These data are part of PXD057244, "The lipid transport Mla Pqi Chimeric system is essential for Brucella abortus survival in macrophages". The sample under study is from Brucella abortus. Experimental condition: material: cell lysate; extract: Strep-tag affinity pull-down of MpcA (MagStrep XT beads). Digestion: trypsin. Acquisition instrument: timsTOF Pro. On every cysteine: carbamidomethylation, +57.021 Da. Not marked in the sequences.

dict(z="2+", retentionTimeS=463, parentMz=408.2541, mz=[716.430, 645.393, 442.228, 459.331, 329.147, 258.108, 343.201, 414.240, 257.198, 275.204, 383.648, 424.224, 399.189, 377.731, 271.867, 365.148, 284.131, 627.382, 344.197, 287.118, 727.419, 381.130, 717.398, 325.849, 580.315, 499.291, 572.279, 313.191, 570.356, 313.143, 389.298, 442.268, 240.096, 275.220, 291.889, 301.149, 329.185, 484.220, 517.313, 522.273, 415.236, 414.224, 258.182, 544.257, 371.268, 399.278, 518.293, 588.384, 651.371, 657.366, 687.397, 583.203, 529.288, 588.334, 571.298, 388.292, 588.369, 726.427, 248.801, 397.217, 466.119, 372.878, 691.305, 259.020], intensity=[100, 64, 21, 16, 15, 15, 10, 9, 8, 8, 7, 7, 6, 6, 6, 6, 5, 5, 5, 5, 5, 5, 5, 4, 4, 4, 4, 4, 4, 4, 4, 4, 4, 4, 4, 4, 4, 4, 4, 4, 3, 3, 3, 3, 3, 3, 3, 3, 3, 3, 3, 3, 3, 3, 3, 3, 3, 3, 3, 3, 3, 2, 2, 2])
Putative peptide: VAGEALKK (0.99)
Modifications: none | Molecular formula: C36H66N10O11 | Precursor mass error: +2.9 ppm | Matched intensity: 54% | Cleavages seen: 6 of 7 | From protein: Sugar ABC transporter, periplasmic sugar-binding protein (BruAb1_1340, Q57CG2) | Protein positions: 140-147 | Species: Brucella abortus | Measured neutral mass: 814.494 Da
Ions assigned: [(275.20, "y2"), (388.29, "y3"), (459.33, "y4"), (588.37, "y5"), (645.39, "y6"), (716.43, "y7"), (257.20, "y2-H2O"), (258.18, "y2-NH3"), (371.27, "y3-NH3"), (570.36, "y5-H2O"), (627.38, "y6-H2O"), (240.10, "internal-AGE-H2O"), (258.11, "internal-AGE"), (329.15, "internal-AGEA"), (442.27, "internal-EALK")]